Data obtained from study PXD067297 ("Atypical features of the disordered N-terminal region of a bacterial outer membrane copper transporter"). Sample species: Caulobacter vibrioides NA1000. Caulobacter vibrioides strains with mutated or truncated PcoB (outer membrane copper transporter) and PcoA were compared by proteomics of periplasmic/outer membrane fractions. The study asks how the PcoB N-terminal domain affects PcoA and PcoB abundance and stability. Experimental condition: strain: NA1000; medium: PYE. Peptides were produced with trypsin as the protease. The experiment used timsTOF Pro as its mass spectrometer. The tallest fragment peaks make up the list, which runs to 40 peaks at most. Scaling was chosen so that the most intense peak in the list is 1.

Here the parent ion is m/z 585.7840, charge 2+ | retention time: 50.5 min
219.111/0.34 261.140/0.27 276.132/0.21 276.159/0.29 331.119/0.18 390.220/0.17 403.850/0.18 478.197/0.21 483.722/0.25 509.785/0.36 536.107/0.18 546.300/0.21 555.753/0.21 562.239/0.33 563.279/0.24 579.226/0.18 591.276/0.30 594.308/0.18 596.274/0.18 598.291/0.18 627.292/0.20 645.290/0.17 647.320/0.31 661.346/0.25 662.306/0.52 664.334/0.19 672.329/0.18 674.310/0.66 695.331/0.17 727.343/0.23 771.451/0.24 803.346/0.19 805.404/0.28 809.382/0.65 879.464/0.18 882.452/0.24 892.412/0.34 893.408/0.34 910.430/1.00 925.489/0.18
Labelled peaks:
b2 219.111
y2 261.140
b7 662.306
y6 695.331
b8 809.382
b9-H2O 892.412
b9-H2O M+1 893.408
b9 910.430
Potential peptides:
- AFLGSGEFTLE (0.98)
Mass error: -6.0 ppm | Observed mass: 1169.553 Da | Order not fixed by the main ion series: A1-F2, L3-S5, G6-E7, L10-E11